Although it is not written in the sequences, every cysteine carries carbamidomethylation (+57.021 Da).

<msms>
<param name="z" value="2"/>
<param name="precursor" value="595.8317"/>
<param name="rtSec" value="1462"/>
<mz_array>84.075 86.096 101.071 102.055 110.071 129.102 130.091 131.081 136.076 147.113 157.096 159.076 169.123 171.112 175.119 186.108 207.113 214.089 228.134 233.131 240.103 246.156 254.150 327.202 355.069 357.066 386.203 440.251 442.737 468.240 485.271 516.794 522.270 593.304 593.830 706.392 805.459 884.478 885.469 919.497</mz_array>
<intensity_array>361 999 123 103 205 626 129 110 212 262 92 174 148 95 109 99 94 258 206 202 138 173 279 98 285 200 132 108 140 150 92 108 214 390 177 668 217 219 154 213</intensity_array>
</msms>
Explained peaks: 147.11 -> y1+, 522.27 -> y4+, 593.30 -> y5+, 706.39 -> y6+, 805.46 -> y7+, 919.50 -> y8+, 516.79 -> y9++, 159.08 -> b2+, 386.20 -> b4+, 485.27 -> b5+, 129.10 -> y1-H2O+, 254.15 -> b3-H2O+, 468.24 -> b5-NH3+, 131.08 -> a2+, 228.13 -> internal LN, 327.20 -> internal LNV, 86.10 -> imm L/I
Assignment: GTLNVLASCKK (99%)
Precursor error: -0.0 ppm; Explained intensity: 56%; Bond coverage: 7 of 10; Residues the ladder does not order: G1-T2, S8-K10

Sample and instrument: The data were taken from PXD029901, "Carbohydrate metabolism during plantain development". Sample: Musa AAB Group. The enzyme used for digestion was trypsin. Acquired on Q Exactive.